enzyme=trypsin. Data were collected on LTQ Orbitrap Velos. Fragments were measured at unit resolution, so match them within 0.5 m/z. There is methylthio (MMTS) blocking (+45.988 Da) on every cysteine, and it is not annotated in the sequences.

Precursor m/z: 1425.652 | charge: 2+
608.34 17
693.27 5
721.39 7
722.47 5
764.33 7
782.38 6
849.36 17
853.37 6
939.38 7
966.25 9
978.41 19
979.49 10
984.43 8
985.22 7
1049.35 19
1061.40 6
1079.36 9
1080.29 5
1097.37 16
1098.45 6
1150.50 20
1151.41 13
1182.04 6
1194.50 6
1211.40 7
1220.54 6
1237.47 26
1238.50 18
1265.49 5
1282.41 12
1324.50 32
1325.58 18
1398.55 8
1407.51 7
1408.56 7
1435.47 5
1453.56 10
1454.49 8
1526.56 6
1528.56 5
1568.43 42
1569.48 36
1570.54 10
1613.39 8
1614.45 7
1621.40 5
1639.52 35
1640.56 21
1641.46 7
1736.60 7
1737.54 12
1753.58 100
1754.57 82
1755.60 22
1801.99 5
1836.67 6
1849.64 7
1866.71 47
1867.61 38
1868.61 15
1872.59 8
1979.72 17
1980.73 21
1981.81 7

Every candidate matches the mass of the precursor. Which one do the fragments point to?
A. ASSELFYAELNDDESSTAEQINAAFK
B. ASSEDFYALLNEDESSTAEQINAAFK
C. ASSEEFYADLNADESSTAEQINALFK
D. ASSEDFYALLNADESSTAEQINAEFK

Selected: D, ASSEDFYALLNADESSTAEQINAEFK. A count of matched b and y ions gives 3 for A, 8 for B, 2 for C and 22 for D.

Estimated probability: 99%
What each peak is: 608.34 [y5], 721.39 [y6], 849.36 [y7], 853.37 [b8-H2O], 966.25 [b9-H2O], 978.41 [y8], 979.49 [y8 M+1], 984.43 [b9], 1049.35 [y9], 1079.36 [b10-H2O], 1080.29 [b10-H2O M+1], 1097.37 [b10], 1098.45 [b10 M+1], 1150.50 [y10], 1151.41 [y10 M+1], 1194.50 [b11-NH3], 1211.40 [b11], 1220.54 [y11-NH3], 1237.47 [y11], 1238.50 [y11 M+1], 1265.49 [b12-NH3], 1282.41 [b12], 1324.50 [y12], 1325.58 [y12 M+1], 1435.47 [y13-H2O], 1453.56 [y13], 1454.49 [y13 M+1], 1526.56 [b14], 1568.43 [y14], 1569.48 [y14 M+1], 1613.39 [b15], 1614.45 [b15 M+1], 1639.52 [y15], 1640.56 [y15 M+1], 1736.60 [y16-NH3], 1753.58 [y16], 1754.57 [y16 M+1], 1849.64 [y17-NH3], 1866.71 [y17], 1867.61 [y17 M+1], 1872.59 [b18], 1979.72 [y18], 1980.73 [y18 M+1]